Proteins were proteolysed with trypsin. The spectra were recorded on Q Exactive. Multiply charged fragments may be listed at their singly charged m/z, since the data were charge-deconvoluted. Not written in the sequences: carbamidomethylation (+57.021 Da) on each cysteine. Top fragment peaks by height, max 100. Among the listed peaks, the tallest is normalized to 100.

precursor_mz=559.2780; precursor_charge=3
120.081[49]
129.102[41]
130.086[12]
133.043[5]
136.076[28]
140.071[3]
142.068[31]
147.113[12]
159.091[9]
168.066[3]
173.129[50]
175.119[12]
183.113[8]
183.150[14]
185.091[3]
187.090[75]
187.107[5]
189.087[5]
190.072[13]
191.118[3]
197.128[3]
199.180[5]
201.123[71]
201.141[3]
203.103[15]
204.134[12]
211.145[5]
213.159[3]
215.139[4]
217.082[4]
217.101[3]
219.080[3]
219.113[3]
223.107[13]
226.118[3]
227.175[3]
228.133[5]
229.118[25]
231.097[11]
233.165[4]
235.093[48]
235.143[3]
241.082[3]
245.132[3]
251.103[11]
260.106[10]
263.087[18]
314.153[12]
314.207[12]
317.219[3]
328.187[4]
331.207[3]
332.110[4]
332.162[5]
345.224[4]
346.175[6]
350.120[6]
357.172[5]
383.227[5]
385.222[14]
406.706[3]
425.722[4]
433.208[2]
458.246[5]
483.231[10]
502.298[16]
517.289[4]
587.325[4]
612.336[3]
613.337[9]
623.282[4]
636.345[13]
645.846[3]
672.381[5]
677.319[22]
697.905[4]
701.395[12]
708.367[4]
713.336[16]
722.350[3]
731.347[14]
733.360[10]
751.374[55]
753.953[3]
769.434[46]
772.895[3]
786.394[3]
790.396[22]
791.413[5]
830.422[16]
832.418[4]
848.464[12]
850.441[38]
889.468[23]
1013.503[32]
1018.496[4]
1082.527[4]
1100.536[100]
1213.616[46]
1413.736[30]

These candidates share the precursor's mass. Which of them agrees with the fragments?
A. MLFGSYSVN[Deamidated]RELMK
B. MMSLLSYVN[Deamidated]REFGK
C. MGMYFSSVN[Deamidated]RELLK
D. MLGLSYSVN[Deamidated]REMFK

B = MMSLLSYVN[Deamidated]REFGK. How many b and y ions match? 4 for A, 13 for B, 2 for C and 3 for D.

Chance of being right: 0.99
Matched peaks: [(147.113, "y(1)"), (204.134, "y(2)"), (636.345, "y(5)"), (751.374, "y(6)"), (850.441, "y(7)"), (425.722, "y(7) 2+"), (1013.503, "y(8)"), (1100.536, "y(9)"), (1213.616, "y(10)"), (1413.736, "y(12)"), (772.895, "y(13) 2+"), (263.087, "b(2)"), (350.120, "b(3)"), (129.102, "y(1)-H2O"), (130.086, "y(1)-NH3"), (187.107, "y(2)-NH3"), (733.360, "y(6)-H2O"), (1082.527, "y(9)-H2O"), (332.110, "b(3)-H2O"), (235.093, "a(2)"), (314.153, "internal-MSL-H2O"), (314.207, "internal-SLL"), (332.162, "internal-MSL"), (120.081, "imm. F"), (136.076, "imm. Y")]